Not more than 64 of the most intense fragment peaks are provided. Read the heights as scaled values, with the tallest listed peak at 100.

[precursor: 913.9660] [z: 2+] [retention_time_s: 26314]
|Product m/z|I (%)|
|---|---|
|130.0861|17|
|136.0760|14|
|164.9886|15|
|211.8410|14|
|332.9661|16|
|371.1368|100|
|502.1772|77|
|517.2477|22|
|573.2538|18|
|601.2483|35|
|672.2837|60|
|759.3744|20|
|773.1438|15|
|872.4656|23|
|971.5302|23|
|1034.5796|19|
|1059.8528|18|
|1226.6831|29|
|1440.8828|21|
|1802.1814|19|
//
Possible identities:
  C[Pyro-carbamidomethyl]VGAMVALAVLELNNNR, probability 0.70
Explained peaks:
b_4+: 371.1368
b_5+: 502.1772
y_4+: 517.2477
a_6+: 573.2538
b_6+: 601.2483
b_7+: 672.2837
y_6+: 759.3744
y_7+: 872.4656
y_8+: 971.5302
y_11+: 1226.6831

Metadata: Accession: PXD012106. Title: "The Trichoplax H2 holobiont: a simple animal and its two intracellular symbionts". Sample: Trichoplax sp. H2. The sample: material: whole animals. Cleavage enzyme: trypsin. Acquisition: HCD on Q Exactive.